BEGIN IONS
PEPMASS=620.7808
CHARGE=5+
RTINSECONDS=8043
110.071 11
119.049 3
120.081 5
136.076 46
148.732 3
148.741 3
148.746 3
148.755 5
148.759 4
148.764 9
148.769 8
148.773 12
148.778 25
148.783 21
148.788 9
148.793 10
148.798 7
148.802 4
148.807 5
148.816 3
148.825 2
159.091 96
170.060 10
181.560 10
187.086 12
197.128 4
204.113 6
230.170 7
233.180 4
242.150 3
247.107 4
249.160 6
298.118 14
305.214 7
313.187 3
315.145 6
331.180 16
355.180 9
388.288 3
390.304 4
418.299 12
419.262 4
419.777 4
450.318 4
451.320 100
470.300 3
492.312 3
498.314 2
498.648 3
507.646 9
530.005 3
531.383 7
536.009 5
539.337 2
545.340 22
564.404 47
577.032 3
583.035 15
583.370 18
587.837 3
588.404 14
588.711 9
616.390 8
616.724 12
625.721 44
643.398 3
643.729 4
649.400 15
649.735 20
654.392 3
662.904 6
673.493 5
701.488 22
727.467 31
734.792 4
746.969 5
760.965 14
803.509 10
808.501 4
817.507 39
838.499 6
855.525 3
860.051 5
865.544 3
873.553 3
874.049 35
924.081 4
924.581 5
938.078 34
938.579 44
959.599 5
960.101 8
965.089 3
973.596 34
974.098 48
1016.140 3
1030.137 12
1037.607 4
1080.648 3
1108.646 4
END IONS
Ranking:
1. (tmtpro)-LLGIHTQTRPVIIQALWQYIK(tmtpro), 99%
Modified residues: a TMTpro tag on the N-terminus and a TMTpro tag on K21
Formula: C134[13C]14H241N33[15N]4O34
Monoisotopic mass: 3098.8618 Da
Mass error: +1.9 ppm
Explained intensity: 70%
Bonds covered: 17 of 20
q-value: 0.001
Matched peaks:
| m/z | ion |
|---|---|
| 451.32 | y1 +K(tmtpro) |
| 564.40 | y2 +I |
| 727.47 | y3 +Y |
| 855.53 | y4 +Q |
| 418.30 | b1 +(tmtpro)-L |
| 531.38 | b2 +L |
| 588.40 | b3 +G |
| 701.49 | b4 +I |
| 419.78 | b5^2 +H |
| 470.30 | b6^2 +T |
| 662.90 | b9^2 +QTR |
| 760.97 | b11^2 +PV |
| 507.65 | b11^3 |
| 817.51 | b12^2 +I |
| 545.34 | b12^3 |
| 874.05 | b13^2 +I |
| 583.04 | b13^3 |
| 938.08 | b14^2 +Q |
| 625.72 | b14^3 |
| 973.60 | b15^2 +A |
| 649.40 | b15^3 |
| 1030.14 | b16^2 +L |
| 838.50 | y4-NH3 |
| 654.39 | b9-NH3^2 |
| 808.50 | b12-H2O^2 |
| 965.09 | b15-NH3^2 |
| 390.30 | a1 |
| 673.49 | a4 |
| 197.13 | int. PV |
| 242.15 | int. IQ |
| 313.19 | int. IQA |
| 315.15 | int. WQ |
| 110.07 | imm H |
| 136.08 | imm Y |
| 159.09 | imm W |
| 305.21 | tag ion |
| 583.37 | b13^3 13C |
| 649.74 | b15^3 13C |
| 938.58 | b14^2 13C |
| 974.10 | b15^2 13C |

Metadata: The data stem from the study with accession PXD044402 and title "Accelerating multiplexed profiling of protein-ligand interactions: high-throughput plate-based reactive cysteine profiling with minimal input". Organism(s): Homo sapiens. The study develops a plate-based, low-input, 18-plex TMT reactive cysteine profiling platform and uses it to screen electrophile libraries and covalent drugs for cysteine engagement in native human cell proteomes. Compound-treated lysates are labelled with a desthiobiotin iodoacetamide probe, multiplexed with TMT, enriched on streptavidin and analysed by LC-MS/MS. Conditions of this sample: strain: HEK293T; material: cell lysate; extract: DBIA-labelled cysteine peptides, streptavidin enrichment. The digestion used trypsin. The fragmentation method was HCD, and the measurements were made on Orbitrap Eclipse.